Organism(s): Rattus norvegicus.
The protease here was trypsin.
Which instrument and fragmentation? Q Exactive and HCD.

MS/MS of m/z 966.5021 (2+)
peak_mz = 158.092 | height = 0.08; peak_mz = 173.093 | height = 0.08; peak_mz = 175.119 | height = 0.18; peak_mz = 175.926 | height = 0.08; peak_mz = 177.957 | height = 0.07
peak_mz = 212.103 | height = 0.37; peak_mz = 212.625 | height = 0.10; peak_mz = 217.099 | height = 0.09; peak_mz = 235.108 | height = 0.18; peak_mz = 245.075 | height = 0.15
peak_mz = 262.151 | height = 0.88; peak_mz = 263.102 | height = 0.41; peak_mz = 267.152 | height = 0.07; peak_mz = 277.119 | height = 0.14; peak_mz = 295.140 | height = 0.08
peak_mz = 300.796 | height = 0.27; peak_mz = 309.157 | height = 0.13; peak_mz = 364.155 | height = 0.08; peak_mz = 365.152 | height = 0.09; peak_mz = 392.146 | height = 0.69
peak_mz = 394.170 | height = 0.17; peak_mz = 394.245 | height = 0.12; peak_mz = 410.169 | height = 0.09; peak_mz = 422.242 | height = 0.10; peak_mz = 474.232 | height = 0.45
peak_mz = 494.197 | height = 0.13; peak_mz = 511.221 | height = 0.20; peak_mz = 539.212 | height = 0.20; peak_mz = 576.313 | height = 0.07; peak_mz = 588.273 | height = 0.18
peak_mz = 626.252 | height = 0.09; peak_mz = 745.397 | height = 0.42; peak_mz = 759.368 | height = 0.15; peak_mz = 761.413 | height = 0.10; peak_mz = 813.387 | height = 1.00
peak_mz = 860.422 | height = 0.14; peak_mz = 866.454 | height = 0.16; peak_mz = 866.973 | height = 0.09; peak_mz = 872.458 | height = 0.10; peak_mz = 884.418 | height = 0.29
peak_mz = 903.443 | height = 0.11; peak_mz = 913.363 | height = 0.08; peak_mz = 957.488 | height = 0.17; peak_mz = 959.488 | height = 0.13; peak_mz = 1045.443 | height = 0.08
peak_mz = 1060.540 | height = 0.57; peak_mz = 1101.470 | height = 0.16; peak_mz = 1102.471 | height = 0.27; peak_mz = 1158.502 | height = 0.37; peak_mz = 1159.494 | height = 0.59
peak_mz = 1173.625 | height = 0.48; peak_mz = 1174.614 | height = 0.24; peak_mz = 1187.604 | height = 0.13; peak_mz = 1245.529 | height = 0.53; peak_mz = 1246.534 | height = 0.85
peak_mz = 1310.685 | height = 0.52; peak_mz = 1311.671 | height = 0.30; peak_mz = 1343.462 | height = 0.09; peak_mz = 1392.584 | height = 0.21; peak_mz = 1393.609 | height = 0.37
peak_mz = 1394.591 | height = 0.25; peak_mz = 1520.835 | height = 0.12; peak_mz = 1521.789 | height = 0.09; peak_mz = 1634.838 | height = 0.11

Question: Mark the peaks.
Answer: 158.092: y1-17, 173.093: a2, 175.119: y1, 309.157: int PNP, 394.170: b4-18, 422.242: int PNPI, 745.397: y7, 759.368: b7, 860.422: y8, 866.454: y16(2+), 872.458: b8, 957.488: precursor-18(2+), 959.488: y9, 1060.540: y10, 1173.625: y11, 1187.604: b11, 1310.685: y12, 1520.835: y14, 1634.838: y15

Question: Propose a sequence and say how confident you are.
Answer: EAPNPIHLTVDTGLQNGR (very strong, 99%)
Probably mixed in: FDEFFSGGC(+57.02)APGANPDSR [z=2] - 262.151: y2, 263.102: b2, 392.146: b3, 474.232: y4, 539.212: b4, 588.273: y5, 813.387: y8, 884.418: y9, 1101.470: y11, 1158.502: y12, 1245.529: y13